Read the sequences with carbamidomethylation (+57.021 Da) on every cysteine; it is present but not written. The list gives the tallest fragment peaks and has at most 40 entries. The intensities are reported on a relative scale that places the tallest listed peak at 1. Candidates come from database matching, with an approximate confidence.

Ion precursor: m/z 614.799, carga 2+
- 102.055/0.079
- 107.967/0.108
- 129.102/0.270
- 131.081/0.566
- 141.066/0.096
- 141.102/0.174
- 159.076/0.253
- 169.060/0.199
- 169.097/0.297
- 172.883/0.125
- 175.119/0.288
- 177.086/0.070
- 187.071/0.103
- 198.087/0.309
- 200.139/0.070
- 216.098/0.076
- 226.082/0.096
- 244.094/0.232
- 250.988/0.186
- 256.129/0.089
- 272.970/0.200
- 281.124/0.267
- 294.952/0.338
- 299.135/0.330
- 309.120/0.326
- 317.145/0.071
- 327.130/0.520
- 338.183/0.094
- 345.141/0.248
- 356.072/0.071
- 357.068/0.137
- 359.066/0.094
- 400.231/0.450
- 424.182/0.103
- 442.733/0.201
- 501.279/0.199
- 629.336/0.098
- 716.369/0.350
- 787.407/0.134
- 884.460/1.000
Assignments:
175.119,y1 +R
400.231,y3 +PQ
501.279,y4 +T
629.336,y5 +Q
716.369,y6 +S
787.407,y7 +A
884.460,y8 +P
442.733,y8^2+
187.071,b2 +EG
244.094,b3 +G
345.141,b4 +T
169.060,b2-18
226.082,b3-18
327.130,b4-18
424.182,b5-18
102.055,a1
159.076,a2
216.098,a3
317.145,a4
141.102,int(PA-28)
169.097,int(PA)
256.129,int(GTP)
Top hit: EGGTPASQTPQR
Reliability: almost certain, 99%
Modifications: none
Elemental formula: C49H81N17O20
Calculated monoisotopic mass: 1227.5844 Da
Explained intensity: 59%
Bonds covered: 9 of 11
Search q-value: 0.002

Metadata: In terms of species, the sample is from Xenopus laevis. Conditions of this sample: material: egg extract replicating chromatin; fraction: band 03. The proteins had been digested by trypsin. Note that the instrument was Orbitrap Fusion Lumos.